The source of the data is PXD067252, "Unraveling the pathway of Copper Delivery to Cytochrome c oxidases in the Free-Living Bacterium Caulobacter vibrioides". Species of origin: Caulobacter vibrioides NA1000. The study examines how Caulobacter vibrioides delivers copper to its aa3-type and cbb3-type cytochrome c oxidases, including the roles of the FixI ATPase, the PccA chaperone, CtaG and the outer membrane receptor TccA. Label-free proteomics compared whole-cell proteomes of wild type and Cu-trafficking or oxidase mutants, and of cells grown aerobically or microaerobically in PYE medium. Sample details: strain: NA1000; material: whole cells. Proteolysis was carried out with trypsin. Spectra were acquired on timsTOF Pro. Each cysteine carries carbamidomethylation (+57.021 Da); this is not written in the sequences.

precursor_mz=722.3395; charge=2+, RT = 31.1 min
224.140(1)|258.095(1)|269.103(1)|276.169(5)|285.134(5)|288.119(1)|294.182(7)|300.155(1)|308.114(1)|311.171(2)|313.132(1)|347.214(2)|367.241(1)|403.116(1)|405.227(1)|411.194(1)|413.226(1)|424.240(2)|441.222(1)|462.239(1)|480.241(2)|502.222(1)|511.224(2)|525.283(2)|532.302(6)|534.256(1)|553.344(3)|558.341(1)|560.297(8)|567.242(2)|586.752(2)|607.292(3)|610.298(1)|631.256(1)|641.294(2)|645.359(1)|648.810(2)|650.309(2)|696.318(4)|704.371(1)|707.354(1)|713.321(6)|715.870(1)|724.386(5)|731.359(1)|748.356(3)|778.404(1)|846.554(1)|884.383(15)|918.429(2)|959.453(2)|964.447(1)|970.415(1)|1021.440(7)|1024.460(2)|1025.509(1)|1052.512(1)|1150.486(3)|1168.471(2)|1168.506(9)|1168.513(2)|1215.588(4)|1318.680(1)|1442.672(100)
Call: FKFHGMSEADFK
P(correct): 99%
Molecular formula: C67H94N16O18S; Monoisotopic mass: 1442.6653 Da; Intensity explained: 34%; Bonds covered: 7 of 11; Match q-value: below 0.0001; Source protein: Ubiquinol oxidase subunit 2 (qoxA, A0A0H3C994); Position in protein: 232-243; Neutral mass: 1442.664 Da; Residues whose order the peaks leave open: G5-M6, S7-E8, A9-D10, F11-K12
Matched peaks:
b2+	276.169
internal-SEA	288.119
y2+	294.182
b3-H2O+	405.227
internal-KFH	413.226
y4-H2O+	462.239
y4+	480.241
y9-H2O++	502.222
y9++	511.224
a4+	532.302
b4+	560.297
b10-NH3++	567.242
y11++	648.810
y6+	696.318
precursor-H2O++	713.321
b6+	748.356
y8+	884.383
b8+	964.447
y9+	1021.440
b10+	1150.486
y10+	1168.506